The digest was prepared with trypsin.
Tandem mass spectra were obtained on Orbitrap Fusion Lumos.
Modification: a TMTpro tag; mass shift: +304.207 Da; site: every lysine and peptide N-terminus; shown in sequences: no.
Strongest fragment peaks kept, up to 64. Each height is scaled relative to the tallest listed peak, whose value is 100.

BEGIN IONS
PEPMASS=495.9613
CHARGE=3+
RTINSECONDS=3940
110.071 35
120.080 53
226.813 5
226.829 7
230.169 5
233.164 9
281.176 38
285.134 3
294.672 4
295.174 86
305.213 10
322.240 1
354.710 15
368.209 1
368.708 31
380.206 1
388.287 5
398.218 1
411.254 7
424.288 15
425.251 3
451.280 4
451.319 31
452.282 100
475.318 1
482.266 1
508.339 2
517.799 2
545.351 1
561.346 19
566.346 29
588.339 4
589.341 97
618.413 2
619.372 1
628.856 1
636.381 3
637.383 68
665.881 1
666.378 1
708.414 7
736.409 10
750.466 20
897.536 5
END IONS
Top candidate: FHFIADK (0.99)
Modifications: only the fixed ones | Chemical formula: C59[13C]14H110N12[15N]4O16 | Order not fixed by the main ion series: none
Fragment matches:
* 451.319 = y1+ +K
* 566.346 = y2+ +D
* 637.383 = y3+ +A
* 750.466 = y4+ +I
* 897.536 = y5+ +F
* 517.799 = y6++ +H
* 452.282 = b1+ +F
* 589.341 = b2+ +H
* 295.174 = b2++
* 736.409 = b3+ +F
* 368.708 = b3++
* 425.251 = b4++ +I
* 619.372 = y3-H2O+
* 424.288 = a1+
* 561.346 = a2+
* 708.414 = a3+
* 285.134 = HF internal
* 398.218 = HFI internal
* 110.071 = imm(H)
* 120.080 = imm(F)
* 305.213 = cleaved tag